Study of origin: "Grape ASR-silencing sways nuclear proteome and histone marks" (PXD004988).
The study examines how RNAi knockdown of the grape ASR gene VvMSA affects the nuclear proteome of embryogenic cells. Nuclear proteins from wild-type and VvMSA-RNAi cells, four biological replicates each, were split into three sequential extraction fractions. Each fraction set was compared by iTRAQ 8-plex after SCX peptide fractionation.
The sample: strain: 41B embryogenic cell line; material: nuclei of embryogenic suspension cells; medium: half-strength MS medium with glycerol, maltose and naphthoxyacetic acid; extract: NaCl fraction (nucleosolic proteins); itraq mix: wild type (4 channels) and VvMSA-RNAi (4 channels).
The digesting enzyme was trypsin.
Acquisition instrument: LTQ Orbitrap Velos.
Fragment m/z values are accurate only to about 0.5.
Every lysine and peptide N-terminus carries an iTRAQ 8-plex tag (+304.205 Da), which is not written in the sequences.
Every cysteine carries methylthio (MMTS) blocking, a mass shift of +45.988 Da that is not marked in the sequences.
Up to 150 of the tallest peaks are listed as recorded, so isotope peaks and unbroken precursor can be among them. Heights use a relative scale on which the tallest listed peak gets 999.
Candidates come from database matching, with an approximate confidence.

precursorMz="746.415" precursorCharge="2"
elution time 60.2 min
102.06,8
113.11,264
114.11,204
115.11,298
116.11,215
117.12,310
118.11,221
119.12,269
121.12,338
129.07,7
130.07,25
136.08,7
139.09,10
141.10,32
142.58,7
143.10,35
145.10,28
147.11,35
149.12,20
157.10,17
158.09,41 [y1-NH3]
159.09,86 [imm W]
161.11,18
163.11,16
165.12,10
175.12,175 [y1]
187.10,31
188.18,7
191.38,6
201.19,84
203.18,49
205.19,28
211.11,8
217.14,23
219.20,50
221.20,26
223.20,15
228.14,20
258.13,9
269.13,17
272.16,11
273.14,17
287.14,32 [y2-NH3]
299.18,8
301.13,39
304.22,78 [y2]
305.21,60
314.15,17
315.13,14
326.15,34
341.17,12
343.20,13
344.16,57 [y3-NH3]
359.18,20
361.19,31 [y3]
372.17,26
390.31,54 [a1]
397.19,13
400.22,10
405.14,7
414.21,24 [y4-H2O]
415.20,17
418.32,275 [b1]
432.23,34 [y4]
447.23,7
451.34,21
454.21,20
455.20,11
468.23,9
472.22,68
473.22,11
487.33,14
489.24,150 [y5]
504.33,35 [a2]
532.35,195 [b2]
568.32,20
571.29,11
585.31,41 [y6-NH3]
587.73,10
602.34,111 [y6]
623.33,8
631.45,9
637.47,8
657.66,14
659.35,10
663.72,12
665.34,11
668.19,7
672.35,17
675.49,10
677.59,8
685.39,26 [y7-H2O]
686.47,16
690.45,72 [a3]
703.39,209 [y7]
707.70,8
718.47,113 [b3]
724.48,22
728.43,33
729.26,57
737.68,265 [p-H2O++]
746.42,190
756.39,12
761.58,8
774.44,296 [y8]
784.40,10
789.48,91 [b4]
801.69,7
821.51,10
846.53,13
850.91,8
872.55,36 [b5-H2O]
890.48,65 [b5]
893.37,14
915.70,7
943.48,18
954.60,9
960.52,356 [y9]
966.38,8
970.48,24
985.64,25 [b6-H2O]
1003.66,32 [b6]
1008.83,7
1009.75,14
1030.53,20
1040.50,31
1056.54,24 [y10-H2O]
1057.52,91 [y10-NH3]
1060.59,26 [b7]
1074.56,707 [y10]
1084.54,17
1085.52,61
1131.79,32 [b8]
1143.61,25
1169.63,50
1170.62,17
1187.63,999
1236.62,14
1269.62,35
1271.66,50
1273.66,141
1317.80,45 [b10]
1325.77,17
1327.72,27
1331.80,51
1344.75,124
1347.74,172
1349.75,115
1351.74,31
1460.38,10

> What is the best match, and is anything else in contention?
LNWATLGAGER 0.99

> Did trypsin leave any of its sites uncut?
Missed cleavages: none.

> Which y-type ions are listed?
y1, y2, y3, y4, y5, y6, y7, y8, y9 and y10.

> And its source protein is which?
RRM domain-containing protein (VIT_19s0090g00280, F6HEJ3), residues 165 to 175; number of other genes with the same peptide: 4.

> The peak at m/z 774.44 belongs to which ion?
Peak m/z 774.44 -> y8: the last 8 residues (ATLGAGER), charge 1+.